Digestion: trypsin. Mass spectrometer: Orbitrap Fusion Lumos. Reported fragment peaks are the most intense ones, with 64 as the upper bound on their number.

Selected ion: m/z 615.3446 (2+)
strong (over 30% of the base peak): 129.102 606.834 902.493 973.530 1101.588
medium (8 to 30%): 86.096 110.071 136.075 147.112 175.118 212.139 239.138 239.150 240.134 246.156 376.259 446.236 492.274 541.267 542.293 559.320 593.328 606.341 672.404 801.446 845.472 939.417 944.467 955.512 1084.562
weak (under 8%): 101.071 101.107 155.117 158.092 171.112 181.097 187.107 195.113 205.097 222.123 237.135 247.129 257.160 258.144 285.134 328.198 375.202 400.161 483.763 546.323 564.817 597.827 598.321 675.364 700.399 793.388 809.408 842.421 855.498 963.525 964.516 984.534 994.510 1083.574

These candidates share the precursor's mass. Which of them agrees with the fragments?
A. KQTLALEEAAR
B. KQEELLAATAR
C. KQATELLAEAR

Answer: C
Number of matched b and y ions: 7 for A, 6 for B and 14 for C.

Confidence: high, 99%
Peak assignments:
973.530 y9
1101.588 y10
902.493 y8
606.834 prec-17^2
246.156 y2
240.134 b2-17
446.236 y4
606.341 prec-18^2
1084.562 y10-17
672.404 y6
175.118 y1
801.446 y7
542.293 y5-17
559.320 y5
239.150 b2-18
955.512 y9-18
86.096 imm L/I
984.534 b9
1083.574 y10-18
101.071 imm Q
257.160 b2
101.107 a1
328.198 b3
855.498 b8
483.763 b9-18^2
375.202 y3
158.092 y1-17